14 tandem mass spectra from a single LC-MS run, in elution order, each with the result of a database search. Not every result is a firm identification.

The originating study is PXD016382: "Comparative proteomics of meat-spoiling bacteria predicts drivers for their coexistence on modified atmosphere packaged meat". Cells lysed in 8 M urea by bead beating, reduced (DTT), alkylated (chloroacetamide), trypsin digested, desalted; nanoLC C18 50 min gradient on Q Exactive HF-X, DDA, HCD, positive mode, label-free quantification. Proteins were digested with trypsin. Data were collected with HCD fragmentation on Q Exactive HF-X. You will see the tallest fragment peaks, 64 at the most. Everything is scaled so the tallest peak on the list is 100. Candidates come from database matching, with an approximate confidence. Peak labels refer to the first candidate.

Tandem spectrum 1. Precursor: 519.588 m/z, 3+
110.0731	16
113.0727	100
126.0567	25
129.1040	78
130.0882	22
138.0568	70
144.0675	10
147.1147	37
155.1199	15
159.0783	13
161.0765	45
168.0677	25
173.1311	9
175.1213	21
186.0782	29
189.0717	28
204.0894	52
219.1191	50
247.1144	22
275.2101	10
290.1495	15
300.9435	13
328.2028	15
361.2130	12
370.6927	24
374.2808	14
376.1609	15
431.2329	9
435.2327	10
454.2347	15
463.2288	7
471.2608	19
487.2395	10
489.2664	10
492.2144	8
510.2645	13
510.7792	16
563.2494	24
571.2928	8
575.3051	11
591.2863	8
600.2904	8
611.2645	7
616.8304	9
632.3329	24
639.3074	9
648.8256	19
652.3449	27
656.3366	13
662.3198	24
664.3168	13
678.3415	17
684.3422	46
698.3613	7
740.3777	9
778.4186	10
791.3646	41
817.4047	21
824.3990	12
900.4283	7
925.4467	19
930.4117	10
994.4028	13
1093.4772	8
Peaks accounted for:
- 129.1040: y1-H2O+
- 130.0882: y1-NH3+
- 147.1147: y1+
- 161.0765: a2+
- 189.0717: b2+
- 275.2101: y2+
- 374.2808: y3+
- 510.7792: y8++
- 575.3051: y9++
- 648.8256: y10++
- 652.3449: y11-CH4SO++
- 684.3422: y11++
- 791.3646: b7-CH4SO+
Best candidate: GMAM[+15.9949]EYRPDDVKK isolated at M+1 [0.99]
Calculated monoisotopic mass: 1554.7170 Da

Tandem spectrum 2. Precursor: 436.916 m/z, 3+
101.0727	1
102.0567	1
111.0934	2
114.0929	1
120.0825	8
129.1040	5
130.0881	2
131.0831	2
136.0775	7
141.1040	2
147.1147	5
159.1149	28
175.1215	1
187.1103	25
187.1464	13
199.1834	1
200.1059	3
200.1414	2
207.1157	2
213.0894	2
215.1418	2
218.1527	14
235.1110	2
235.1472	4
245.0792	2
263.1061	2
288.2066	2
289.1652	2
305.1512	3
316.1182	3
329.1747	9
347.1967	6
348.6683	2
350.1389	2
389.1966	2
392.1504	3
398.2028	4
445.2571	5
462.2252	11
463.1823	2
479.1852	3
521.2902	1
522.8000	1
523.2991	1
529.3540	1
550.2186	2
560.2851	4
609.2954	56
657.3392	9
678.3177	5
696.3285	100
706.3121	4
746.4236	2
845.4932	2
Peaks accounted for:
- 130.0881: y1-NH3+
- 136.0775: Y immonium
- 147.1147: y1+
- 235.1472: a2+
- 522.8000: y9++
- 523.2991: y9++ 13C
- 746.4236: y6+
- 845.4932: y7+
Best candidate: YVAQVSEINRK isolated at M+2 [0.45]

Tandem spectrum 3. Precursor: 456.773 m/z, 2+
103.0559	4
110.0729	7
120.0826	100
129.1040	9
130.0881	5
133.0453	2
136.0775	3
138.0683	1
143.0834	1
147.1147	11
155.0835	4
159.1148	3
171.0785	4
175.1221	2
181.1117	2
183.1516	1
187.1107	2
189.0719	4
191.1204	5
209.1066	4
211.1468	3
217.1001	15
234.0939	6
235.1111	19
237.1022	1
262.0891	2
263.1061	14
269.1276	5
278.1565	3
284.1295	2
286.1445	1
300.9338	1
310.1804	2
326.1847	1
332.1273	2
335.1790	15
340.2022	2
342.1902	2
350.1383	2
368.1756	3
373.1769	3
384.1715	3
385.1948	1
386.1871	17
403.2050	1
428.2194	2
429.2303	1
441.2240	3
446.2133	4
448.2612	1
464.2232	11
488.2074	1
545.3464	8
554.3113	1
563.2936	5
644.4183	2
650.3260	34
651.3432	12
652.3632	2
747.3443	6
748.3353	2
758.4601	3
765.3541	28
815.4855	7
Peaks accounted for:
- 155.0835: b2+
- 175.1221: y1+
- 269.1276: b3+
- 448.2612: prec-NH3++
- 545.3464: y5+
- 644.4183: y6+
- 758.4601: y7+
- 815.4855: y8+
Best candidate: PGNVGTLVR [0.80]

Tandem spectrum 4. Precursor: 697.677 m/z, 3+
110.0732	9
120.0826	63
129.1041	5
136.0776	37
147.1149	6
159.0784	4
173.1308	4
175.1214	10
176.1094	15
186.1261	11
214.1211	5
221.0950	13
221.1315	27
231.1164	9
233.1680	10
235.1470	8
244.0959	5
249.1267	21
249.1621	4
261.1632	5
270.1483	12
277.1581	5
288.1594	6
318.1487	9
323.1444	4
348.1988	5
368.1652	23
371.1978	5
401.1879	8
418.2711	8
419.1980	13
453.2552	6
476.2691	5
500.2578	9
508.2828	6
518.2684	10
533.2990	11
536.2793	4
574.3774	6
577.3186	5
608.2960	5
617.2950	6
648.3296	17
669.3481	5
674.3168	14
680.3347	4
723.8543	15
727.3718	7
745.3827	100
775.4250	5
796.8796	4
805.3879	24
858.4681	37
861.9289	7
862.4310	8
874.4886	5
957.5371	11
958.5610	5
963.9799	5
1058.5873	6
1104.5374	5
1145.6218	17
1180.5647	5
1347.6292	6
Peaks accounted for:
- 120.0826: F immonium
- 136.0776: Y immonium
- 175.1214: y1+
- 221.0950: b2+
- 244.0959: internal GEG
- 368.1652: b3+
- 574.3774: y5+
- 608.2960: y11-NH3++
- 674.3168: y12++
- 723.8543: y13++
- 796.8796: y14-NH3++
- 805.3879: y14++
- 861.9289: y15++
- 862.4310: y15++ 13C
- 874.4886: y8+
- 963.9799: y17++
- 1104.5374: y10+
- 1347.6292: y12+
Best candidate: YGFIYVDQDDNGEGTLKR isolated at M+1 [0.99]
Calculated monoisotopic mass: 2088.9752 Da

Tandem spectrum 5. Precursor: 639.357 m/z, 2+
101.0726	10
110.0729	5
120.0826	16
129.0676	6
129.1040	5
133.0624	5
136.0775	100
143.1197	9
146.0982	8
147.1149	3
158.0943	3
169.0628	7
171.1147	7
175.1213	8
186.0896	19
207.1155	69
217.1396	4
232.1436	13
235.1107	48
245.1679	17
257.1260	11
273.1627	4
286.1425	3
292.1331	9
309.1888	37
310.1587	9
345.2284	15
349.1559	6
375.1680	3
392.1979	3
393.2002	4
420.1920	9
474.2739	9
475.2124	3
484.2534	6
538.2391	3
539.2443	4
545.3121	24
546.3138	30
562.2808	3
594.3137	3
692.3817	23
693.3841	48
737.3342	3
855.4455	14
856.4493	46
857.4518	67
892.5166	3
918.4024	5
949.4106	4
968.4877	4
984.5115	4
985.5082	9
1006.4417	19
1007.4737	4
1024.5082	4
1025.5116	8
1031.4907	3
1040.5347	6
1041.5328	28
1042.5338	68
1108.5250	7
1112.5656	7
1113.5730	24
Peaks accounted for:
- 101.0726: Q immonium
- 120.0826: F immonium
- 158.0943: y1-NH3+
- 175.1213: y1+
- 232.1436: y2+
- 273.1627: y5++
- 345.2284: y3+
- 474.2739: y4+
- 545.3121: y5+
- 692.3817: y6+
Best candidate: SLQKEFAQ[+0.9840]IGR [0.65]

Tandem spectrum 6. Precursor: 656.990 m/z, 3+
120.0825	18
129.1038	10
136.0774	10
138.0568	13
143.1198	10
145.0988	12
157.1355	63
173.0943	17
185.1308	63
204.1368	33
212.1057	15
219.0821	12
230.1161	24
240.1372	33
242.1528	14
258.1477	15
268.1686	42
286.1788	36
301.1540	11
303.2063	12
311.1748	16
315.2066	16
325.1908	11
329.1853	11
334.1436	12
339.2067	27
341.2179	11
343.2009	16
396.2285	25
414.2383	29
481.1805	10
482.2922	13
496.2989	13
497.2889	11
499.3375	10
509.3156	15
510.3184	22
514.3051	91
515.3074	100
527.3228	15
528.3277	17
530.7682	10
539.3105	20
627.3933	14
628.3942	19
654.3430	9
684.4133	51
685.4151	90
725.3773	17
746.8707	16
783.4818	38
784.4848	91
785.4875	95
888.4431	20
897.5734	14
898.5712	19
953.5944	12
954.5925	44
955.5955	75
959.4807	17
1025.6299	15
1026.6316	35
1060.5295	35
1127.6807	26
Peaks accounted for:
- 120.0825: F immonium
- 136.0774: Y immonium
- 240.1372: b3-H2O+
- 258.1477: b3+
- 311.1748: b4-H2O+
- 329.1853: b4+
- 530.7682: y9++
- 539.3105: y4+
- 654.3430: y5+
- 725.3773: y6+
- 746.8707: y13++
- 888.4431: y7+
- 959.4807: y8+
- 1060.5295: y9+
Best candidate: GSLAM[+15.9949]FDAVTAYADHLNR isolated at M+1 [0.90]
Calculated monoisotopic mass: 1966.9207 Da

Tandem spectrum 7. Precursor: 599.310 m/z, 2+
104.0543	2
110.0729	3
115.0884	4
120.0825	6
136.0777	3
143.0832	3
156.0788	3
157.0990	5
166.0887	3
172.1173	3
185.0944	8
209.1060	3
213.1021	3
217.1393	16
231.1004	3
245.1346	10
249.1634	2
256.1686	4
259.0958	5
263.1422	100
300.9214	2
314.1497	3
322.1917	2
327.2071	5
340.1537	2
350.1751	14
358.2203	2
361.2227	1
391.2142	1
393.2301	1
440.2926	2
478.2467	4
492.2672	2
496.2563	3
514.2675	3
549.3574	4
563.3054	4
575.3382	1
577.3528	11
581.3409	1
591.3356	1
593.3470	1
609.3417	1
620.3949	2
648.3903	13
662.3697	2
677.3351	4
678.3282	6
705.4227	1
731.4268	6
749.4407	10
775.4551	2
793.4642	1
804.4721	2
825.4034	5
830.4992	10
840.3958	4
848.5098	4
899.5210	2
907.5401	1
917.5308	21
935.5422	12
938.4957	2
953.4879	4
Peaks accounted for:
- 104.0543: M immonium
- 110.0729: H immonium
- 136.0777: Y immonium
- 156.0788: y1+
- 213.1021: y2+
- 217.1393: a2+
- 245.1346: b2+
- 314.1497: y3+
- 358.2203: b3+
- 496.2563: y5-H2O+
- 514.2675: y5+
- 677.3351: y6+
- 840.3958: y7+
- 953.4879: y8+
Best candidate: MIIYYSLTGH [0.95]
Calculated monoisotopic mass: 1196.5900 Da

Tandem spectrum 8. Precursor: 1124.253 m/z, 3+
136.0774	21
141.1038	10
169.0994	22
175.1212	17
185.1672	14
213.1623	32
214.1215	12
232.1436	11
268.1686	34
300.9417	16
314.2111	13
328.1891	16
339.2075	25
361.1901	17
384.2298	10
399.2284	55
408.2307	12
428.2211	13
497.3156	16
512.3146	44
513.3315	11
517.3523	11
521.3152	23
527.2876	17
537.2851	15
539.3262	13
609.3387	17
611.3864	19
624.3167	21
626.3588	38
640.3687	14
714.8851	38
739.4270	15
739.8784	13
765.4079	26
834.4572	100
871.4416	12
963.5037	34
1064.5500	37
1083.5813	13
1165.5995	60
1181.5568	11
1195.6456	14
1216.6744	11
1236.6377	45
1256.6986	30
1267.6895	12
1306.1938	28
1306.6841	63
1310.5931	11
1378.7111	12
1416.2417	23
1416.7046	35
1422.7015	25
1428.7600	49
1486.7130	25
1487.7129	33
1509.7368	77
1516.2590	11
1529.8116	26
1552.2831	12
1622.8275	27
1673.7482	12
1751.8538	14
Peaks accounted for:
- 136.0774: Y immonium
- 141.1038: a2+
- 169.0994: b2+
- 175.1212: y1+
- 268.1686: b3+
- 314.2111: internal VTL
- 339.2075: b4+
- 384.2298: internal IGNV
- 408.2307: b5-H2O+
- 517.3523: y4+
- 521.3152: b6-H2O+
- 539.3262: b6+
- 714.8851: y13++
- 765.4079: y14++
- 1216.6744: y11+
- 1428.7600: y13+
- 1529.8116: y14+
Best candidate: APVASIYYDGGIGNVSYITPDGTQEANVTLKR isolated at M+1 [0.60]; APVASIYYDGGIGN[+0.9840]VSYITPDGTQEANVTLKR [0.30]
A deamidated peptide is hard to tell from a heavier isotope of the unmodified one.

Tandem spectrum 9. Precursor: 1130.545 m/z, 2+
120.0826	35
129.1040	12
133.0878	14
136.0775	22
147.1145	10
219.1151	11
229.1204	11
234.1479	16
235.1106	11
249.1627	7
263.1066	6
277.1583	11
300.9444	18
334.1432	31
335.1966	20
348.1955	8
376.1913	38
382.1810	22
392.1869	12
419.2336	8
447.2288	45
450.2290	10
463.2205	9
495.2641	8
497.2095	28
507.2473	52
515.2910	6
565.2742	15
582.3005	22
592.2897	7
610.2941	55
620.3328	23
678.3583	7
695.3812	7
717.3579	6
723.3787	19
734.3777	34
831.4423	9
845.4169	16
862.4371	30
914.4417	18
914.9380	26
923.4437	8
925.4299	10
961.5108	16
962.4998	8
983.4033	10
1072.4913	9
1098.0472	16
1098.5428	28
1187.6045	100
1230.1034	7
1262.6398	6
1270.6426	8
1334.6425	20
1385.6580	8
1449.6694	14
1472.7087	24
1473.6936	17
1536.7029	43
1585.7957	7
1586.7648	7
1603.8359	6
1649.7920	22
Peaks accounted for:
- 120.0826: F immonium
- 129.1040: y1-H2O+
- 136.0775: Y immonium
- 147.1145: y1+
- 219.1151: internal FA
- 229.1204: b2+
- 234.1479: y2+
- 235.1106: internal AY
- 249.1627: internal YL-CO
- 263.1066: internal DF
- 277.1583: internal YL
- 334.1432: internal DFA
- 335.1966: y3+
- 348.1955: a3+
- 376.1913: b3+
- 382.1810: internal FAY
- 419.2336: a4+
- 447.2288: b4+
- 450.2290: y4+
- 495.2641: internal FAYL
- 497.2095: internal DFAY
- 507.2473: y5+
- 582.3005: a5+
- 592.2897: b5-H2O+
- 610.2941: b5+
- 620.3328: y6+
- 695.3812: a6+
- 723.3787: b6+
- 734.3777: y7+
- 845.4169: y8-NH3+
- 862.4371: y8+
- 961.5108: y9+
- 1098.0472: prec-CH4SO++
- 1098.5428: prec-CH4SO++ 13C
- 1187.6045: y11+
- 1270.6426: y12-CH4SO+
- 1334.6425: y12+
- 1449.6694: y13+
- 1472.7087: y14-CH4SO+
- 1536.7029: y14+
- 1585.7957: y15-CH4SO+
- 1649.7920: y15+
Best candidate: LDFAYLSDM[+15.9949]PEVQNLGDTSK isolated at M+1 [0.99]
Calculated monoisotopic mass: 2258.0413 Da

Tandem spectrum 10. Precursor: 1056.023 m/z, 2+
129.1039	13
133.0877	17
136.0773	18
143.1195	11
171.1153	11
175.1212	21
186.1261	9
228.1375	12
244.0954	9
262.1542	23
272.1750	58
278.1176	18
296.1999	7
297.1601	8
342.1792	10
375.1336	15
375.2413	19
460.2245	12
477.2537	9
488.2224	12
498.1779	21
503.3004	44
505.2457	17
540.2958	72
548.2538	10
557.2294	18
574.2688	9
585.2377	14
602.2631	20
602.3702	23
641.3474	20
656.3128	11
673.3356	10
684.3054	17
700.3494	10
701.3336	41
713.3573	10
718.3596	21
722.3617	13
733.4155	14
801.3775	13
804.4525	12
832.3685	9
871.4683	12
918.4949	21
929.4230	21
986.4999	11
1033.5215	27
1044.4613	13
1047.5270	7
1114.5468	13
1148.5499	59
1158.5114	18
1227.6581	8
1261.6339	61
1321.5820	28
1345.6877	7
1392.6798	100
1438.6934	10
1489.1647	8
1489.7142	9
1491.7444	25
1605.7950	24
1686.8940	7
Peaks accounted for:
- 136.0773: Y immonium
- 143.1195: a2+
- 171.1153: b2+
- 175.1212: y1+
- 228.1375: b3+
- 262.1542: y2+
- 278.1176: internal NY
- 342.1792: b4+
- 375.2413: y3+
- 477.2537: a5+
- 488.2224: b5-NH3+
- 503.3004: y4+
- 505.2457: b5+
- 602.2631: b6-NH3+
- 602.3702: y5+
- 700.3494: b7-H2O+
- 701.3336: b7-NH3+
- 718.3596: b7+
- 733.4155: y6+
- 804.4525: y7+
- 832.3685: b8-NH3+
- 918.4949: y8+
- 1033.5215: y9+
- 1148.5499: y10+
- 1261.6339: y11+
- 1392.6798: y12+
- 1491.7444: y13+
- 1605.7950: y14+
Best candidate: GLGNYNVMLDDNAMVQLSR isolated at M+1 [0.99]
Calculated monoisotopic mass: 2108.9983 Da

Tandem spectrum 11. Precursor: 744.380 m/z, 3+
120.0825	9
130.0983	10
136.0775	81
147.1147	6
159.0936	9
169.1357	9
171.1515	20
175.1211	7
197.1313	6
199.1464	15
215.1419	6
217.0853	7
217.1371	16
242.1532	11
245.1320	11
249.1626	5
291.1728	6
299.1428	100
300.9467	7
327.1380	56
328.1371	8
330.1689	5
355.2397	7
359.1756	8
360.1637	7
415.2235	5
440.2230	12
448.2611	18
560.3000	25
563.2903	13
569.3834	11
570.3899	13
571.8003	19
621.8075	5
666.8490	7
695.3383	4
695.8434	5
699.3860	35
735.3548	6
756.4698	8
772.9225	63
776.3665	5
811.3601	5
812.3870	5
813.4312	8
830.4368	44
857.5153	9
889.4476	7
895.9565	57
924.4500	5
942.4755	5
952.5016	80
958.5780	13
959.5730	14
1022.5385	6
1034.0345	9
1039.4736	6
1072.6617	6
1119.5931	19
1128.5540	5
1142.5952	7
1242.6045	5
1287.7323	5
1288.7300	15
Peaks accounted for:
- 120.0825: F immonium
- 136.0775: Y immonium
- 169.1357: internal PV-CO
- 175.1211: y1+
- 197.1313: internal PV
- 217.1371: internal FP-CO
- 245.1320: internal FP
- 299.1428: a2+
- 327.1380: b2+
- 360.1637: internal LMD
- 440.2230: b3+
- 699.3860: y12++
- 772.9225: y13++
- 830.4368: y14++
- 895.9565: y15++
- 952.5016: y16++
- 1034.0345: y17++
Best candidate: YYLMDFPVLLNGETENRR isolated at M+1 [0.90]
Calculated monoisotopic mass: 2229.0888 Da

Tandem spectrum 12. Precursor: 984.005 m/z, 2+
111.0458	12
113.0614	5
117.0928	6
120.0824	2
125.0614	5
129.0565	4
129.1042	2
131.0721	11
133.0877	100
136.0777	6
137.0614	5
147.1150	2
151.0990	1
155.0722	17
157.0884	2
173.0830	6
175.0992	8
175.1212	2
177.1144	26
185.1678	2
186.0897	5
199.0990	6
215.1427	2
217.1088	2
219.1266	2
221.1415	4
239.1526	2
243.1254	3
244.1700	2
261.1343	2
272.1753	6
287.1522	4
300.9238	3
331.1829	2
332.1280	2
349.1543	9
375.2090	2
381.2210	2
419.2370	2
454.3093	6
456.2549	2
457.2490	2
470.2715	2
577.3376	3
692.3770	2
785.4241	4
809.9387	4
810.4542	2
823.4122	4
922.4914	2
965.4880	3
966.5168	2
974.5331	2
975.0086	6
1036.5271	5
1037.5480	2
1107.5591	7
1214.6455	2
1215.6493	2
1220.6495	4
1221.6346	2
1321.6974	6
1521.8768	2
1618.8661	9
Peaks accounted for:
- 136.0777: Y immonium
- 175.1212: y1+
- 186.0897: b2+
- 332.1280: b3-NH3+
- 349.1543: b3+
- 577.3376: y5+
- 809.9387: y15++
- 823.4122: y7+
- 975.0086: prec-H2O++
- 1036.5271: y9+
- 1107.5591: y10+
- 1220.6495: y11+
- 1321.6974: y12+
- 1618.8661: y15+
Best candidate: QGYPSLTLANVMN[+0.9840]STLTR [0.90]
Calculated monoisotopic mass: 1965.9830 Da

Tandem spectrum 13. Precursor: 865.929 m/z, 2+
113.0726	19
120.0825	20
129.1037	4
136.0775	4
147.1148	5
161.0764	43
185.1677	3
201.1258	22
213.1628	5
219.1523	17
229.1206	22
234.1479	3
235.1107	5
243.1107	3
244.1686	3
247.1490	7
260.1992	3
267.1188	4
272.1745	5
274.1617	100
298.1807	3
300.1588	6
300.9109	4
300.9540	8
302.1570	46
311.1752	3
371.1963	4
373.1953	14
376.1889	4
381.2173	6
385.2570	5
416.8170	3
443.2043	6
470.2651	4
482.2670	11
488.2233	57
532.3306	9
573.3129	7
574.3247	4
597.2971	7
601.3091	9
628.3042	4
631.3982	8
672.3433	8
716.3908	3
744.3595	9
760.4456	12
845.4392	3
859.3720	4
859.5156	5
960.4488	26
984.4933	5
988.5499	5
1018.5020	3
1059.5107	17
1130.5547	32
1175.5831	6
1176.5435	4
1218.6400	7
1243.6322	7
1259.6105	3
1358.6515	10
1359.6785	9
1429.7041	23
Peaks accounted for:
- 120.0825: F immonium
- 129.1037: y1-H2O+
- 147.1148: y1+
- 161.0764: a1+
- 201.1258: internal VT
- 229.1206: internal DI
- 234.1479: y2+
- 235.1107: internal FS
- 274.1617: a2+
- 300.1588: internal LAD
- 302.1570: b2+
- 371.1963: internal ADIA
- 373.1953: b3+
- 381.2173: y3+
- 482.2670: y4+
- 488.2233: b4+
- 573.3129: a5+
- 597.2971: y5+
- 601.3091: b5+
- 672.3433: b6+
- 744.3595: y6+
- 960.4488: y8+
- 1059.5107: y9+
- 1130.5547: y10+
- 1243.6322: y11+
- 1358.6515: y12+
- 1429.7041: y13+
Best candidate: [+57.0215]-MLADIAVTDFDTFSK [0.70]

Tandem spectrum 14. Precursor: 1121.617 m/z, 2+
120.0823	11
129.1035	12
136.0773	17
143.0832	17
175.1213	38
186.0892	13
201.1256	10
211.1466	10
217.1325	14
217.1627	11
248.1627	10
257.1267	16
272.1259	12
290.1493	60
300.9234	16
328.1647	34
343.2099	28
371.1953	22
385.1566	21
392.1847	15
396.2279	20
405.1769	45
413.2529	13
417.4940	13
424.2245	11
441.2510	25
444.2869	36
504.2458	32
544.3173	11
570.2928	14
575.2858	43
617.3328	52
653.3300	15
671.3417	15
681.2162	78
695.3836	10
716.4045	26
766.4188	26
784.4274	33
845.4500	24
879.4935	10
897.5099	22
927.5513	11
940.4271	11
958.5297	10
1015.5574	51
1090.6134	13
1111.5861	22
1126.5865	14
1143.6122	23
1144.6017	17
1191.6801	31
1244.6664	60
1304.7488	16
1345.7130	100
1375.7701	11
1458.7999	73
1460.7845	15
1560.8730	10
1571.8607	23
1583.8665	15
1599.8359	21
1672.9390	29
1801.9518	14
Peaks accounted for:
- 175.1213: y1+
- 186.0892: internal QG
- 290.1493: y2+
- 371.1953: internal AGQ[+0.9840]L
- 405.1769: y3+
- 504.2458: y4+
- 617.3328: y5+
- 653.3300: b7-NH3+
- 716.4045: y6+
- 766.4188: b8-NH3+
- 845.4500: y7+
- 879.4935: b9-NH3+
- 958.5297: y8+
- 1015.5574: y9+
- 1126.5865: y10-NH3+
- 1143.6122: y10+
- 1244.6664: y11+
- 1345.7130: y12+
- 1458.7999: y13+
- 1571.8607: y14+
Best candidate: VAGQ[+0.9840]LEALLTTQGLEVLVDDR isolated at M+1 [0.90]
Calculated monoisotopic mass: 2240.1900 Da